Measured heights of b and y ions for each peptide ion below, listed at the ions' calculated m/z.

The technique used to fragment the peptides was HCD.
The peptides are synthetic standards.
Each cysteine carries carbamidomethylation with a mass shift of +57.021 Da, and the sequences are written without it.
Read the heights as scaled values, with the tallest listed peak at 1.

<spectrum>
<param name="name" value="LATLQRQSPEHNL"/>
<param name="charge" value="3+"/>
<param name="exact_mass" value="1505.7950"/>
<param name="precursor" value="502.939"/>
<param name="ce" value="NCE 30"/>
<mass>185.128 246.145 286.176 305.153 383.204 490.749 512.246 554.778 609.299 611.320 661.844 688.357 696.331 697.363</mass>
<rel_int>0.270 0.050 0.060 0.020 0.120 0.040 0.020 0.210 0.120 0.240 1.000 0.250 0.030 0.610</rel_int>
<assignment>"b2" "y2" "b3" "y5++" "y3" "y8++" "y4" "y9++" "y5" "y10++" "y11++" "b12++" "y6" "y12++"</assignment>
</spectrum>

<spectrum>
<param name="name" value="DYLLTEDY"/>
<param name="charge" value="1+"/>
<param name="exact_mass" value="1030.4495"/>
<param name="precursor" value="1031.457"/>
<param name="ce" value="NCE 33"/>
<mass>182.081 279.098 297.108 392.182 426.151 505.266 527.198 606.313</mass>
<rel_int>0.090 1.000 0.140 0.650 0.020 0.050 0.030 0.030</rel_int>
<assignment>"y1" "b2" "y2" "b3" "y3" "b4" "y4" "b5"</assignment>
</spectrum>

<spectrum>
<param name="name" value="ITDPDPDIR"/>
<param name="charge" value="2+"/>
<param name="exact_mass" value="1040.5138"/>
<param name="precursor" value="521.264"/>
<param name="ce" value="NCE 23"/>
<mass>175.119 215.139 288.203 330.166 356.685 414.198 464.722 500.283 542.246 615.310 712.362 754.325 827.389 928.437</mass>
<rel_int>0.030 0.510 0.190 0.290 0.250 0.340 0.050 0.250 0.040 0.050 1.000 0.070 0.820 0.300</rel_int>
<assignment>"y1" "b2" "y2" "b3" "y6++" "y7++" "y8++" "y4" "b5" "y5" "y6" "b7" "y7" "y8"</assignment>
</spectrum>

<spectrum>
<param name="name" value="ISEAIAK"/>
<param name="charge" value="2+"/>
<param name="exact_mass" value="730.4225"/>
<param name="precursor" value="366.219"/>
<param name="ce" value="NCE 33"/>
<mass>147.113 201.123 218.150 331.234 401.203 402.271 531.314 618.346</mass>
<rel_int>0.520 0.160 0.670 0.220 0.260 0.230 0.190 1.000</rel_int>
<assignment>"y1" "b2" "y2" "y3" "b4" "y4" "y5" "y6"</assignment>
</spectrum>

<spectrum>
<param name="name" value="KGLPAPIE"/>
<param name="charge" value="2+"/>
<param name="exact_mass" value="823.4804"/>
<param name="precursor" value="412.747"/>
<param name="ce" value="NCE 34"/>
<mass>148.060 261.145 282.679 299.208 358.197 396.261 467.298 564.350 677.434</mass>
<rel_int>0.480 0.060 0.030 0.070 0.070 0.070 1.000 0.060 0.080</rel_int>
<assignment>"y1" "y2" "b6++" "b3" "y3" "b4" "b5" "b6" "b7"</assignment>
</spectrum>

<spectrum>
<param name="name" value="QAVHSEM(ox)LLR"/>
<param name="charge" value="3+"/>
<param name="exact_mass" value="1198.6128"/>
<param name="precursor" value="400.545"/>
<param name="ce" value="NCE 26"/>
<mass>175.119 201.147 218.619 274.665 288.203 339.186 382.702 401.287 451.232 500.766 536.284 548.323 652.305 677.365 764.397</mass>
<rel_int>0.310 0.050 0.020 0.090 0.770 0.020 0.070 1.000 0.470 0.170 0.180 0.360 0.070 0.120 0.290</rel_int>
<assignment>"y1" "y3++" "b4++" "y4++" "y2" "y5++" "y6++" "y3" "y7++" "y8++" "y9++" "y4" "b6" "y5" "y6"</assignment>
</spectrum>

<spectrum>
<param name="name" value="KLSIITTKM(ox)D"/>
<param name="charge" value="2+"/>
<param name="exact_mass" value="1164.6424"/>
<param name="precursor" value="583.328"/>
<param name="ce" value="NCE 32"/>
<mass>242.186 281.080 329.218 409.175 442.302 510.223 555.386 611.271 656.434 724.355 757.482 837.439 885.577 924.471 1037.555</mass>
<rel_int>0.395 0.763 0.158 0.500 0.290 0.369 0.290 0.658 0.158 0.632 0.263 0.184 0.632 1.000 0.316</rel_int>
<assignment>"b2" "y2" "b3" "y3" "b4" "y4" "b5" "y5" "b6" "y6" "b7" "y7" "b8" "y8" "y9"</assignment>
</spectrum>